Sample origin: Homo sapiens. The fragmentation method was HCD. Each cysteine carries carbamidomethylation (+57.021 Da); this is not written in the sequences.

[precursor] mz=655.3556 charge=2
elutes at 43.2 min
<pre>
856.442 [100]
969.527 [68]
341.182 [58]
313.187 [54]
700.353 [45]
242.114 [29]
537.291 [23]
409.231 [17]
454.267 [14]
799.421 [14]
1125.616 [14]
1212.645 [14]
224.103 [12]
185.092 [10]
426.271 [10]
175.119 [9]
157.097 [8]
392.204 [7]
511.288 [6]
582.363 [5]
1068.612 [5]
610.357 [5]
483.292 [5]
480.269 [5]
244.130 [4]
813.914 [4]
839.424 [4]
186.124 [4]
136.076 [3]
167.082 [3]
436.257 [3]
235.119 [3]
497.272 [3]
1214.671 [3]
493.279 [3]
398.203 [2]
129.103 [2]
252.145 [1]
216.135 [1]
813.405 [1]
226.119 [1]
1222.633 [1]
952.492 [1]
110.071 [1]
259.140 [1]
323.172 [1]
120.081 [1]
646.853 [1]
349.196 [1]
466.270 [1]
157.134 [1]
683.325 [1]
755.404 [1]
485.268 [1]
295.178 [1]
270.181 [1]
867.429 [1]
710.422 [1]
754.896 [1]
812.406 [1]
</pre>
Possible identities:
- PSGVIGVYGAPHR 0.99
Mods: none; Monoisotopic mass: 1308.6939 Da; Error: +2.1 ppm; Cleavages seen: 11 of 12; Protein match: Doublecortin domain-containing protein 2B (DCDC2B, A2VCK2); Residues: 282-294; Organism: Homo sapiens; Observed mass: 1308.697 Da; Order not fixed by the main ion series: P11-H12
Fragment assignments: 856.442 [y8], 969.527 [y9], 341.182 [b4], 313.187 [a4], 700.353 [y6], 242.114 [b3], 537.291 [y5], 409.231 [y3], 454.267 [b5], 799.421 [y7], 1125.616 [y11], 1212.645 [y12], 224.103 [b3-H2O], 185.092 [b2], 426.271 [a5], 175.119 [y1], 157.097 [a2], 392.204 [y3-NH3], 511.288 [b6], 582.363 [a7], 610.357 [b7], 483.292 [a6], 480.269 [y4], 244.130 [int(SGV)], 839.424 [y8-NH3], 136.076 [imm. Y], 167.082 [b2-H2O], 436.257 [b5-H2O], 235.119 [int(PH)], 493.279 [b6-H2O], 226.119 [int(GAP)], 952.492 [y9-NH3], 110.071 [imm. H], 323.172 [b4-H2O], 683.325 [y6-NH3], 755.404 [b8-H2O], 485.268 [y9++], 270.181 [int(GVI)]